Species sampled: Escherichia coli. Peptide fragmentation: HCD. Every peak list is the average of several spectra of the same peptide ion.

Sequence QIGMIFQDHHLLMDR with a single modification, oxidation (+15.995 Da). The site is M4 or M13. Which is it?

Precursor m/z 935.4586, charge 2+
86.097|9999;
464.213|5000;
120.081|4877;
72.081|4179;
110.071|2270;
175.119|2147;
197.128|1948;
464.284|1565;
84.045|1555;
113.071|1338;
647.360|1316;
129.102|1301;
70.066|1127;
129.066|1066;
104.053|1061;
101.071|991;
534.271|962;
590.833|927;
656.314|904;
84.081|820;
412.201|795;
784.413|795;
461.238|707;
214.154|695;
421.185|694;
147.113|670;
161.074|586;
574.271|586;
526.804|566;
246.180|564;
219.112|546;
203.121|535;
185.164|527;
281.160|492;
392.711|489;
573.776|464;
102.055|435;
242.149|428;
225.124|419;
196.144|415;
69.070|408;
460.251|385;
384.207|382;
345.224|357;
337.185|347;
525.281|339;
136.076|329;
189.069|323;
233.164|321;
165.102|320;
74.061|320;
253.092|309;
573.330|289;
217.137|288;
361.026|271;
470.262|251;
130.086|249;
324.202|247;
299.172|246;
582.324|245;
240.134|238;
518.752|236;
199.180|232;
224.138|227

The location is M4: QIGM(ox)IFQDHHLLMDR. When tested against y4 at 534.271, y5 at 647.360 and y10^2+ at 656.314, the placement at M4 holds and the placement at M13 does not.

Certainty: firm, 98%
Peak assignments: 84.045 immonium Q-17 | 86.097 immonium L/I | 101.071 a1 | 104.053 immonium M | 110.071 immonium H | 120.081 immonium F | 175.119 y1 | 214.154 a2 | 224.138 b2-18 | 225.124 b2-17 | 242.149 b2 | 253.092 internal DH | 281.160 b3-18 | 299.172 b3 | 421.185 y3 | 461.238 y7^2+ | 518.752 y8^2+ | 534.271 y4 | 573.776 y9-18^2+ | 574.271 y9-17^2+ | 647.360 y5 | 656.314 y10^2+ | 784.413 y6